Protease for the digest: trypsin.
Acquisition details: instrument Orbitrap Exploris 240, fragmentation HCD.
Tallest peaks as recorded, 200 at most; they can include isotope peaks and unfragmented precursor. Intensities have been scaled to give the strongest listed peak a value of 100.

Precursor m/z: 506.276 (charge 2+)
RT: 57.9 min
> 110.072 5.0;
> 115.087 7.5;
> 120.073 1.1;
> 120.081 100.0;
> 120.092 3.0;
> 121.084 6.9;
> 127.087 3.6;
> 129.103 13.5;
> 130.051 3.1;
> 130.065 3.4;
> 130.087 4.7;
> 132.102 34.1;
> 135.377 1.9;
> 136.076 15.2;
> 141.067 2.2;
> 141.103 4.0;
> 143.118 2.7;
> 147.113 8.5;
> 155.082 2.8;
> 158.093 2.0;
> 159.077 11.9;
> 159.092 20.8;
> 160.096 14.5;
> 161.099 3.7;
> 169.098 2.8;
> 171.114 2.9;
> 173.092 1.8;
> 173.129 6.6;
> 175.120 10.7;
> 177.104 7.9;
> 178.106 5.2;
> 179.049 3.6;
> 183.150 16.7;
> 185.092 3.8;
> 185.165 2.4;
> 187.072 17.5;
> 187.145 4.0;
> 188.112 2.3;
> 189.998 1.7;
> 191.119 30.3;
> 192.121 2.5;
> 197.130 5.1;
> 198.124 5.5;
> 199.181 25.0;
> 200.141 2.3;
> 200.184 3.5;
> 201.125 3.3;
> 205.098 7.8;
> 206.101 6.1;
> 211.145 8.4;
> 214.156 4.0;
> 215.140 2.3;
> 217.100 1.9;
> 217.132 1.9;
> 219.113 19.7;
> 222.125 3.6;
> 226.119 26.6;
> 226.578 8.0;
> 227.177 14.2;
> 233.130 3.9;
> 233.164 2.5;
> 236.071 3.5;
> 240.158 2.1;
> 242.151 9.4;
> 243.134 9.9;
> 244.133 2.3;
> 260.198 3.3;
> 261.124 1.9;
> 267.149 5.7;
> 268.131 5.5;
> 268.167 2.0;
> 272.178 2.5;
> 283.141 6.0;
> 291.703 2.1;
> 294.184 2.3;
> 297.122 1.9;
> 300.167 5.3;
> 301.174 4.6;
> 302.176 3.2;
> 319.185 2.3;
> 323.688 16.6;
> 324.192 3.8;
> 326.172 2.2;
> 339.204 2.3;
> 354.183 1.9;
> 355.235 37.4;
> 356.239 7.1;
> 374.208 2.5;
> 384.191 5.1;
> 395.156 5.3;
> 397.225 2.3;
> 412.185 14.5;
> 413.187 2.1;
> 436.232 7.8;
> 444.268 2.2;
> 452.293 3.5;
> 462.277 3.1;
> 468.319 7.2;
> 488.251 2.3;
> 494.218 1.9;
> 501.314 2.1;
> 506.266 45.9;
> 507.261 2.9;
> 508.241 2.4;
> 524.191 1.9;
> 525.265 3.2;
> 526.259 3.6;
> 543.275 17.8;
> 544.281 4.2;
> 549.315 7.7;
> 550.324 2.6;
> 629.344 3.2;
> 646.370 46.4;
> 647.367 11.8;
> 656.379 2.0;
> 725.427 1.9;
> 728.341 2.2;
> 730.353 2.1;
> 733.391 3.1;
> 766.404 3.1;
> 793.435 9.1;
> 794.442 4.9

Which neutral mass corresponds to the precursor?
1010.537 Da, from (m/z − 1.00728) × 2.

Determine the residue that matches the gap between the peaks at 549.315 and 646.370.
Spacing 97.055 -> proline (P), residue mass 97.053.

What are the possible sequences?
AFFPIFNR
Confidence: highly likely

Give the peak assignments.
- immonium F, 120.081
- y5, 646.370
- a2, 191.119
- b2, 219.113
- y5²⁺, 323.688
- y1, 175.120
- y6, 793.435
- y3, 436.232
- y4, 549.315
- immonium F 13C, 121.084
- y6 13C, 794.442
- y5²⁺ 13C, 324.192
- y5-NH3, 629.344
- a2 13C, 192.121
- y6²⁺, 397.225
- y1-NH3, 158.093

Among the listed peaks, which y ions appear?
y1, y3, y4, y5 and y6.

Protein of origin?
Guanine nucleotide exchange factor SPIKE 1 (SPK1, Q8SAB7), residues 1193 to 1200 (not unique: other genes encoding it, 3).

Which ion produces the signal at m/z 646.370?
At m/z 646.370: y5, corresponding to the last 5 residues (PIFNR), charge 1+.